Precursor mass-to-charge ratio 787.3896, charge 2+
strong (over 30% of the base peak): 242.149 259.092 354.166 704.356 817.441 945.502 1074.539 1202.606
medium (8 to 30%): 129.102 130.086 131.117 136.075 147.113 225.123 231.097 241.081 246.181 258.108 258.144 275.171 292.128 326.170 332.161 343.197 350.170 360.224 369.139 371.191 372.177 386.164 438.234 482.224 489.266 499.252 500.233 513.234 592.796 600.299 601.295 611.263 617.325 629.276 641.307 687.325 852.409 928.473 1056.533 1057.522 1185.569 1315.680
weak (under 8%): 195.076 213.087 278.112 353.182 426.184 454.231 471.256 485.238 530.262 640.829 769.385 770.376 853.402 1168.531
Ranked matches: {"EELQEQLSQENVK": 0.99}
Chemical formula: C65H108N18O27
Calculated monoisotopic mass: 1572.7631 Da
Mass error: +1.0 ppm
Taxon: Nezara viridula
Precursor neutral mass: 1572.765 Da
Fragment matches:
- y1 +K, 147.113
- y2 +V, 246.181
- y3 +N, 360.224
- y4 +E, 489.266
- y5 +Q, 617.325
- y6 +S, 704.356
- y7 +L, 817.441
- y8 +Q, 945.502
- y9 +E, 1074.539
- y10 +Q, 1202.606
- y11 +L, 1315.680
- b2 +EE, 259.092
- b3 +L, 372.177
- b4 +Q, 500.233
- b5 +E, 629.276
- y1-H2O, 129.102
- y1-NH3, 130.086
- y3-NH3, 343.197
- y4-H2O, 471.256
- y5-NH3, 600.299
- y6-NH3, 687.325
- y8-NH3, 928.473
- y9-H2O, 1056.533
- y9-NH3, 1057.522
- y10-NH3, 1185.569
- y10-H2O++, 592.796
- b2-H2O, 241.081
- b3-H2O, 354.166
- b4-H2O, 482.224
- b5-H2O, 611.263
- b7-H2O, 852.409
- b7-NH3, 853.402
- a2, 231.097
- internal LQ, 242.149
- internal QE, 258.108
- internal ELQ-H2O, 353.182
- internal ELQ, 371.191
- internal QEQ, 386.164
- internal LQEQ, 499.252

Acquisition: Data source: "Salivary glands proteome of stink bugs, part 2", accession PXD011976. Sample organism: Nezara viridula. Sample conditions: material: salivary glands; sex and stage: mature female; extract: soluble protein extract, trypsin digest. The protein sample was treated with trypsin for digestion. Run on Q Exactive Plus.